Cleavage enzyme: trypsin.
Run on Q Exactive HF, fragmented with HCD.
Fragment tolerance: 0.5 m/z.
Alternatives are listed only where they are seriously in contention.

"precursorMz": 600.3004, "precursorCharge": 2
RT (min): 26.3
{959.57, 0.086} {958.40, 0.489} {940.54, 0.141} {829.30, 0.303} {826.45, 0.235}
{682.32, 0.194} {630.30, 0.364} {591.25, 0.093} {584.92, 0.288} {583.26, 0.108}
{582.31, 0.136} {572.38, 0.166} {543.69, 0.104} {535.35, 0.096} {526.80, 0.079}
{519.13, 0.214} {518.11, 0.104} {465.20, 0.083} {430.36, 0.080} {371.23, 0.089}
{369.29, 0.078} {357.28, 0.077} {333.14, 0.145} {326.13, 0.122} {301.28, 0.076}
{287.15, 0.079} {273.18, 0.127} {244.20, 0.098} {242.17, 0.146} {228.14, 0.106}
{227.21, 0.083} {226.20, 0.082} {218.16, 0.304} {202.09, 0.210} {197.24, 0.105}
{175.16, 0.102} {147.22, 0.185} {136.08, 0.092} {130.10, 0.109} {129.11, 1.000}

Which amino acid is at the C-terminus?
Lysine, i.e. K.

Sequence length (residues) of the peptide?
Residue count: 10.

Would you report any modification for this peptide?
Negative.

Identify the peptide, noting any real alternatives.
LKEFYGEDAK (confidence 99%)

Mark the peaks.
m/z 129.11: y1-H2O
m/z 136.08: Imm-Y
m/z 147.22: y1
m/z 218.16: y2
m/z 242.17: b2
m/z 333.14: y3
m/z 371.23: b3
m/z 519.13: y5
m/z 543.69: y9^2
m/z 591.25: precursor-H2O^2
m/z 682.32: y6
m/z 829.30: y7
m/z 958.40: y8
m/z 959.57: y8 iso1

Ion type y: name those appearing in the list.
y1, y2, y3, y5, y6, y7, y8 and y9.

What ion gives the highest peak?
The peak at m/z 129.11 is the ion y1-H2O, which here means the last residue (K), charge 1+ after loss of water.

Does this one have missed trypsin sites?
Missed after K2; count 1.

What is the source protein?
Aldehyde dehydrogenase, dimeric NADP-preferring (ALDH3A1, P30838), residues 268 to 277.